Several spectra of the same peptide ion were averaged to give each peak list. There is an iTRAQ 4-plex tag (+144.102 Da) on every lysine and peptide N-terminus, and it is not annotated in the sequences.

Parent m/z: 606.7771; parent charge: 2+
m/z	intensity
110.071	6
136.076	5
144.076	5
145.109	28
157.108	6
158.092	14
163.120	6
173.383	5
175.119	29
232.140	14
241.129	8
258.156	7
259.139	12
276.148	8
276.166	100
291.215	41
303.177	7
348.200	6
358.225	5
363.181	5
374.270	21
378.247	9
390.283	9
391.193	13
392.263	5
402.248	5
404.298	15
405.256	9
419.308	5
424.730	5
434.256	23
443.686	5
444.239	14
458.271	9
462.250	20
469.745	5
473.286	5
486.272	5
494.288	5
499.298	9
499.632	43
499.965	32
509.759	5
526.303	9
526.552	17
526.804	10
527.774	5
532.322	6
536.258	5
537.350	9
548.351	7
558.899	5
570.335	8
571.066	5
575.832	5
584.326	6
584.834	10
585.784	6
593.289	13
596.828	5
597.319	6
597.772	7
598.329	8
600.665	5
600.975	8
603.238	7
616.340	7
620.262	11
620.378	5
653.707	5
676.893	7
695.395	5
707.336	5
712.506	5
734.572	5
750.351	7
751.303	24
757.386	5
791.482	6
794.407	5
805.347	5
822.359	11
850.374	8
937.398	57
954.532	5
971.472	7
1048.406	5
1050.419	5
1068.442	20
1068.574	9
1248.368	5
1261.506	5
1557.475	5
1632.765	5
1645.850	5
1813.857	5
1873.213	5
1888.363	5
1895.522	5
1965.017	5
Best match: MSVMNDDTR - 99%
Mods: only the fixed ones; Calculated monoisotopic mass: 1211.5396 Da; Matched intensity: 35%
Fragment ions: 145.109 = tag ion | 157.108 = y1-H2O | 158.092 = y1-NH3 | 175.119 = y1 | 258.156 = y2-H2O | 259.139 = y2-NH3 | 276.148 = b1 | 276.166 = y2 | 363.181 = b2 | 391.193 = y3 | 434.256 = a3 | 444.239 = b3-H2O | 462.250 = b3 | 593.289 = b4 | 597.772 = prec-H2O^2 | 603.238 = y5-NH3 | 620.262 = y5 | 707.336 = b5 | 751.303 = y6 | 822.359 = b6 | 850.374 = y7

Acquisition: The sample under study is from Plasmodium falciparum. Fragmentation = HCD.